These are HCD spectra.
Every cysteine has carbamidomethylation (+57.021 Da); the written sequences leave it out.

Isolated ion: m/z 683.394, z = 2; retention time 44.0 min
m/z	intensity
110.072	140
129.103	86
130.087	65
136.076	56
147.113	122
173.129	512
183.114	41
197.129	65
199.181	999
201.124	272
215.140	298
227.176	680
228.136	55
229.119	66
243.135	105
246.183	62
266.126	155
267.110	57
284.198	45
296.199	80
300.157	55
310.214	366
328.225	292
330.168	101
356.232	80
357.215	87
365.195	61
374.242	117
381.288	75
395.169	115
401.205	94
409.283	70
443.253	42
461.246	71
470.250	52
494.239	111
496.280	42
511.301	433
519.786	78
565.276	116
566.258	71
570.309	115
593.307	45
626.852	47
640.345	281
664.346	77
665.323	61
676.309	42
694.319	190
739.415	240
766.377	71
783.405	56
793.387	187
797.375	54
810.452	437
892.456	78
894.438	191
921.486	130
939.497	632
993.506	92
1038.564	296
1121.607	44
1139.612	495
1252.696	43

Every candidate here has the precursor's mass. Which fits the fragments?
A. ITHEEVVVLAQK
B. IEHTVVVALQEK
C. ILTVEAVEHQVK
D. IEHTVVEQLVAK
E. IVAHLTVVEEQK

Candidate C, ILTVEAVEHQVK.

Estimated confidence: firm, 99%
Assigned peaks: 199.181 a2, 227.176 b2, 939.497 y8, 173.129 internal TV-CO, 1139.612 y10, 810.452 y7, 511.301 y4, 310.214 b3-H2O, 215.140 internal LT, 1038.564 y9, 328.225 b3, 640.345 y5, 201.124 internal TV, 739.415 y6, 266.126 internal HQ, 110.072 imm(H), 921.486 y8-H2O, 147.113 y1, 374.242 y3, 570.309 y10²⁺, 395.169 internal EHQ, 494.239 internal VEHQ, 330.168 internal TVE, 401.205 internal TVEA, 357.215 y3-NH3, 129.103 y1-H2O, 356.232 y3-H2O, 519.786 y9²⁺, 461.246 y8-H2O²⁺, 409.283 b4-H2O, 229.119 internal VE, 130.087 y1-NH3, 197.129 internal LT-H2O, 246.183 y2, 365.195 internal HQV, 267.110 internal EH, 300.157 internal VEA, 228.136 internal QV, 470.250 y8²⁺, 626.852 y11²⁺, 1121.607 y10-H2O, 1252.696 y11, 443.253 internal LTVE, 183.114 internal TV-H2O